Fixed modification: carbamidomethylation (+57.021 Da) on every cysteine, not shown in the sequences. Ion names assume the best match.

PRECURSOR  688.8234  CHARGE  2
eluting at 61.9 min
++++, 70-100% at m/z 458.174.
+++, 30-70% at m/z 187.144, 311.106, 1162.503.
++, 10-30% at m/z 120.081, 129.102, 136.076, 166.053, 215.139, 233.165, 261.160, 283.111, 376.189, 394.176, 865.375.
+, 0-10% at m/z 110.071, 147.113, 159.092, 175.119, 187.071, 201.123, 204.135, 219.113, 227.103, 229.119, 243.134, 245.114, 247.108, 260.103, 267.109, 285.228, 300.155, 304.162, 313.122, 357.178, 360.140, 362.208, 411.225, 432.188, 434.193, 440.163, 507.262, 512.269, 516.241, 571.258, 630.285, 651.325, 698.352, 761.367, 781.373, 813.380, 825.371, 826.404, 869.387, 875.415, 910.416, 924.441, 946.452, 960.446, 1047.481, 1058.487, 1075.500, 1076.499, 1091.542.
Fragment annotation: 120.08 immonium F | 129.10 y1-H2O | 136.08 immonium Y | 147.11 y1 | 159.09 immonium W | 187.14 a2 | 215.14 b2 | 411.23 y3 | 512.27 y4 | 698.35 y5 | 813.38 y6 | 865.38 b7 | 960.45 y7 | 1047.48 y8 | 1162.50 y9
Top candidate: TIDSFDWTTYK
Match confidence: very strong
Elemental formula: C64H89N13O21
Monoisotopic mass: 1375.6296 Da
Precursor error: +1.9 ppm
Share of listed intensity explained: 32%
Cleavages seen: 8 of 10
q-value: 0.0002

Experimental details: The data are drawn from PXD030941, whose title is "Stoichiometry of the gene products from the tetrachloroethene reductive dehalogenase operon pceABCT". Enzymatic digestion was performed using trypsin. The instrument was Orbitrap Exploris 480.